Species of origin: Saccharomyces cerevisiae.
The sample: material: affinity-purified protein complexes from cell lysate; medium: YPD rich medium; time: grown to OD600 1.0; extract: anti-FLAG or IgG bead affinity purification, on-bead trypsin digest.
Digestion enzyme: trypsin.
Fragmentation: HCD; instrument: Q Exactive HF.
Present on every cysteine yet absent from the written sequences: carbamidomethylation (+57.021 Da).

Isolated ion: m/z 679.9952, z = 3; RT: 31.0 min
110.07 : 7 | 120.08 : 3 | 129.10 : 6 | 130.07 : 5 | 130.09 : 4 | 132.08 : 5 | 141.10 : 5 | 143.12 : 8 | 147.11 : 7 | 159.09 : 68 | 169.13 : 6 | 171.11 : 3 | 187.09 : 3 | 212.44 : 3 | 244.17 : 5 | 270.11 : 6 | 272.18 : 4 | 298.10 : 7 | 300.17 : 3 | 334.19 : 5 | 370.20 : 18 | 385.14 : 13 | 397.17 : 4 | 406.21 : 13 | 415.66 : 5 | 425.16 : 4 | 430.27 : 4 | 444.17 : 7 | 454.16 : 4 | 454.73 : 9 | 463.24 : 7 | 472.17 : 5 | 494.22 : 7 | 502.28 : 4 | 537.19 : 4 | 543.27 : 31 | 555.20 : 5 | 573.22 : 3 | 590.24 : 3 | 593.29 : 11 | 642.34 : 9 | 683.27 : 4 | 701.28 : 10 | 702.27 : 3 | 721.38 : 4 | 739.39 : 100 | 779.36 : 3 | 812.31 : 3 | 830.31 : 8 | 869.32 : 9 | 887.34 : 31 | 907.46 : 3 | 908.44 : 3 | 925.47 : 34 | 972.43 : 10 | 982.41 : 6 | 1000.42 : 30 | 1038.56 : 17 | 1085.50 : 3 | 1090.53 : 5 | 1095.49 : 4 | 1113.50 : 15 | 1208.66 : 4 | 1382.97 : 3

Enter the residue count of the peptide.
18 residues in total.

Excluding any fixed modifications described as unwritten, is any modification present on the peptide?
The answer is no.

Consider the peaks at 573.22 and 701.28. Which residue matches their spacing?
Gap: 128.06 | Match: glutamine (Q) | Residue mass: 128.06

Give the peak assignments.
147.11 -> y1 +K; 406.21 -> y3 +CV; 543.27 -> y4 +H; 642.34 -> y5 +V; 739.39 -> y6 +P; 370.20 -> y6 2+; 925.47 -> y7 +W; 463.24 -> y7 2+; 1038.56 -> y8 +L; 1208.66 -> y10 +GI; 270.11 -> b3 +PGD; 385.14 -> b4 +D; 472.17 -> b5 +S; 573.22 -> b6 +T; 701.28 -> b7 +Q; 830.31 -> b8 +E; 887.34 -> b9 +G; 1000.42 -> b10 +I; 1113.50 -> b11 +L; 129.10 -> y1-H2O; 130.09 -> y1-NH3; 908.44 -> y7-NH3; 454.73 -> y7-NH3 2+; 454.16 -> b5-H2O; 555.20 -> b6-H2O; 683.27 -> b7-H2O; 812.31 -> b8-H2O; 869.32 -> b9-H2O; 982.41 -> b10-H2O; 1095.49 -> b11-H2O; 444.17 -> a5; 972.43 -> a10; 143.12 -> int(GI-CO); 171.11 -> int(GI); 298.10 -> int(HC); 334.19 -> int(PVH); 397.17 -> int(VHC); 494.22 -> int(PVHC); 593.29 -> int(PVHCV); 110.07 -> immonium H; 159.09 -> immonium W

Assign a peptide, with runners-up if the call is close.
PGDDSTQEGILWPVHCVK (confidence 99%)

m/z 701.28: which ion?
It is b7 at m/z 701.28: the first 7 residues (PGDDSTQ), charge 1+.

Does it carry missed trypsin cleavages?
No missed cleavages.

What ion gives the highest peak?
At m/z 739.39 the ion is y6, which denotes the last 6 residues (PVHCVK), charge 1+.